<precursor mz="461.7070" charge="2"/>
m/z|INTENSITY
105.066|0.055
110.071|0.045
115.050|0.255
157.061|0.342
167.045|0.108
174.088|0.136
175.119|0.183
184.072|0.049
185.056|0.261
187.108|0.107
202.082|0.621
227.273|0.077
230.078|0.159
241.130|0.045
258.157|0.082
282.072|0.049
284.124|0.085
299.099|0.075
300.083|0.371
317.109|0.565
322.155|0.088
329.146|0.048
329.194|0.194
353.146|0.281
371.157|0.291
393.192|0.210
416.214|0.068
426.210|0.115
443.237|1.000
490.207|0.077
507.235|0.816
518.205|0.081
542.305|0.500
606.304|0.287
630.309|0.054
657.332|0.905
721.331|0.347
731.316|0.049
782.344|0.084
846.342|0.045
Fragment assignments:
175.12: y1
322.16: y2
393.19: y3
507.24: y4
606.30: y5
721.33: y6
202.08: b2
317.11: b3
258.16: y2-CH4SO
329.19: y3-CH4SO
443.24: y4-CH4SO
490.21: y4-NH3
542.31: y5-CH4SO
657.33: y6-CH4SO
184.07: b2-H2O
185.06: b2-NH3
299.10: b3-H2O
300.08: b3-NH3
174.09: a2
230.08: int ND
329.15: int NDV
Ranking:
1. SNDVNAM(ox)R	secure, 99%
PTMs: oxidation on M7; Formula: C34H59N13O15S; Mass error: +2.2 ppm; Intensity explained: 76%; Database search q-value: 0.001; Neutral mass: 921.399 Da; Peptide ends: one end was not made by the enzyme; Order taken from the database: S1-N2

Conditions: The proteins underwent trypsin digestion. Fragmentation technique: HCD.